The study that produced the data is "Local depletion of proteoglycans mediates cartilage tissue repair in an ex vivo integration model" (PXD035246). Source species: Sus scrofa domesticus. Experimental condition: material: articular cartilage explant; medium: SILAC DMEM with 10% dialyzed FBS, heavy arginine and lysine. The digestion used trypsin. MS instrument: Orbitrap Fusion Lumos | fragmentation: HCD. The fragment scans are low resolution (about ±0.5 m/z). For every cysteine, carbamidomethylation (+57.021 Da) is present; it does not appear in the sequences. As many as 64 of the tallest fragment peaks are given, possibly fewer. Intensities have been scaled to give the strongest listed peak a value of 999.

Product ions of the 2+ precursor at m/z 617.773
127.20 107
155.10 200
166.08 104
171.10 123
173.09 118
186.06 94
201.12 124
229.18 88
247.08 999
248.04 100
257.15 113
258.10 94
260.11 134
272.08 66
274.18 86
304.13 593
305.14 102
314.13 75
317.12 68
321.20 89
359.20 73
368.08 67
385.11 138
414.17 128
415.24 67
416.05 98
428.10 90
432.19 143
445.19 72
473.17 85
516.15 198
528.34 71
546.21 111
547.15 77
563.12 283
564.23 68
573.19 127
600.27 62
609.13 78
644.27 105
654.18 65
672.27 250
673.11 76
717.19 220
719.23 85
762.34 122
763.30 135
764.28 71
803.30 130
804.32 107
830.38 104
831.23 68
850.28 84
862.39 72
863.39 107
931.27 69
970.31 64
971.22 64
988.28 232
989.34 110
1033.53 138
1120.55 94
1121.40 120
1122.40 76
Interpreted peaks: 247.08 y2 +PM | 304.13 y3 +G | 432.19 y4 +Q | 563.12 y5 +M | 719.23 y7 +GV | 850.28 y8 +M | 186.06 b3 +AGG | 257.15 b4 +A | 385.11 b5 +Q | 516.15 b6 +M | 573.19 b7 +G | 672.27 b8 +V | 803.30 b9 +M | 931.27 b10 +Q | 988.28 b11 +G | 414.17 y4-H2O | 546.21 y5-NH3 | 368.08 b5-NH3 | 654.18 b8-H2O | 970.31 b11-H2O | 971.22 b11-NH3 | 229.18 a4 or y2-H2O | 644.27 a8 or y6-H2O | 564.23 y5 M+1 | 673.11 b8 M+1 | 989.34 b11 M+1
Rank 1: AGGAQMGVMQGPM
Estimated confidence: near certain
Modifications: none; Chemical formula: C49H83N15O16S3; Theoretical neutral mass: 1233.5304 Da; Intensity explained: 54%; Bonds covered: 9 of 12; Neutral mass: 1233.531 Da; Termini: one end was not made by the enzyme; Residues whose order the peaks leave open: A1-G3, P12-M13